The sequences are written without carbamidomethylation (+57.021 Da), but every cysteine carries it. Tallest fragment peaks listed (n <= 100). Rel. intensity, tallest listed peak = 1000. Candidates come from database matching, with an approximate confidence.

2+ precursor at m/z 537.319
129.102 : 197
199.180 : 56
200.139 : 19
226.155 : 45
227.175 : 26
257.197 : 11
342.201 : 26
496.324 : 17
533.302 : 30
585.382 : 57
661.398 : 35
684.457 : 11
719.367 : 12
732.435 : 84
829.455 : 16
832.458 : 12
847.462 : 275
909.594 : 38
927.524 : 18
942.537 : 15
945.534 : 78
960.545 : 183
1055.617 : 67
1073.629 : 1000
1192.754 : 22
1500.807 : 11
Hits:
1. ILDAKTREK, 0.99
PTMs: none
Formula: C46H84N14O15
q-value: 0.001
Neutral mass: 1072.623 Da
Labelled peaks: y4 533.30; y5 661.40; y6 732.44; y7 847.46; y8 960.55; b2 227.18; b3 342.20; b8 927.52; y1-H2O 129.10; y7-H2O 829.46; y8-H2O 942.54; a2 199.18; precursor 1073.63

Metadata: The biological source of the sample is Homo sapiens. Immunopeptidomics of the Jurkat T-cell leukemia line, in which HLA class I peptides were isolated after cell lysis with different detergents at concentrations above or below their critical micelle concentration. The data serve to test a computational pipeline that refines peptide-spectrum assignment using the HLA allele binding specificities of the cell line. The workflow contained no protease digestion step. Recorded on Orbitrap Fusion Lumos.